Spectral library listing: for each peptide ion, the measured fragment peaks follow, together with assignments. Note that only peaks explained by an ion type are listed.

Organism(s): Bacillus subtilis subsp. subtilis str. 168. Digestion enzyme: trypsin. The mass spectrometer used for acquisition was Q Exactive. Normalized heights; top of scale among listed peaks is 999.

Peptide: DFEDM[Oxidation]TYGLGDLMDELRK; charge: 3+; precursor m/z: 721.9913
102.055 [67] E immonium;
104.053 [54] M immonium;
120.081 [309] F immonium;
129.103 [82] y1-H2O;
130.087 [32] y1-NH3;
136.076 [654] Y immonium;
147.113 [38] y1;
201.124 [118] internal-DL-CO;
229.119 [46] internal-DL;
235.108 [999] a2;
243.134 [46] internal-EL;
245.078 [64] internal-ED;
263.102 [234] b2;
322.141 [38] internal-TYG;
392.148 [41] b3;
416.298 [51] y3;
545.346 [41] y4;
623.828 [45] y11++;
660.362 [175] y5;
705.359 [30] y12++;
791.404 [80] y6;
829.387 [41] y14++;
904.497 [65] y7;
1076.538 [75] y9;
1246.638 [66] y11
How sure: 0.99